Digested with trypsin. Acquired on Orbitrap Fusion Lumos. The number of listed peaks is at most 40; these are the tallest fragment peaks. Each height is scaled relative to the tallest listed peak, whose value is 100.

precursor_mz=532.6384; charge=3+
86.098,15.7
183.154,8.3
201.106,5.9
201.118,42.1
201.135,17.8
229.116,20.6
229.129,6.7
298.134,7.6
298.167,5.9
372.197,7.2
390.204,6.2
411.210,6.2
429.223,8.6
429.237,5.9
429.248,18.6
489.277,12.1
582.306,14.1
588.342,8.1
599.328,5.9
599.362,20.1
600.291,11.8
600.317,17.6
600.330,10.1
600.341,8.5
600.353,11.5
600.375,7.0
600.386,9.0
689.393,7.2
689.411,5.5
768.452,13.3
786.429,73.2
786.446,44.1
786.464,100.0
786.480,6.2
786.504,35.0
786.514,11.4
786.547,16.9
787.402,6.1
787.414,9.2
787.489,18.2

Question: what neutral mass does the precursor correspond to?
Subtract 1.00728 from the m/z and multiply the result by 3: 1594.893 Da.

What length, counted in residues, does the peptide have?
16 residues long.

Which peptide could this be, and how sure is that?
DLSIGNPIPTVVSGAR (confidence 0.99)

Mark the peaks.
390.20: y4
489.28: y5
588.34: y6
689.39: y7
786.45: y8
229.12: b2
429.24: b4
600.29: b6
229.13: y2-NH3
372.20: y4-H2O
768.45: y8-H2O
298.13: b3-H2O
411.21: b4-H2O
201.12: a2
86.10: imm(L/I)

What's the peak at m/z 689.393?
For m/z 689.393, the assignment is y7: the last 7 residues (TVVSGAR), charge 1+.

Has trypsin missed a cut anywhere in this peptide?
None were missed.

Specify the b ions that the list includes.
b2, b4 and b6.

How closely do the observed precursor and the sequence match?
Calculation gives m/z 532.6299, hence an error of +16.0 ppm.